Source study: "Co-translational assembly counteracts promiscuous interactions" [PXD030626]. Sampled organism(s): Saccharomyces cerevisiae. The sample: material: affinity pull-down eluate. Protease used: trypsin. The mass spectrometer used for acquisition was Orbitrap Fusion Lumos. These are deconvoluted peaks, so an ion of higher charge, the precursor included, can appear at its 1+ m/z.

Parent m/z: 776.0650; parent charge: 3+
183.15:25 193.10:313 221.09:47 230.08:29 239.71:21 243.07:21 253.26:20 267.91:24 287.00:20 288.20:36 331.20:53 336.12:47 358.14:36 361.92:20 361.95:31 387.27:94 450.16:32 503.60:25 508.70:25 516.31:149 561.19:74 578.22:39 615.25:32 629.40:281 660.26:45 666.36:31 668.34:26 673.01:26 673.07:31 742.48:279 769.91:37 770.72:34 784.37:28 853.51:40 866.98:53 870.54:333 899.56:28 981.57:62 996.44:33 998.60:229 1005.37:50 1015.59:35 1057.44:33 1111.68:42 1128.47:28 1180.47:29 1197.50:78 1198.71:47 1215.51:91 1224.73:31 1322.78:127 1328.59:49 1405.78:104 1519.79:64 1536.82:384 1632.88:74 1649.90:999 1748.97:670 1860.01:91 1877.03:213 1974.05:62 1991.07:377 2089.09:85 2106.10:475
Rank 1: no confident match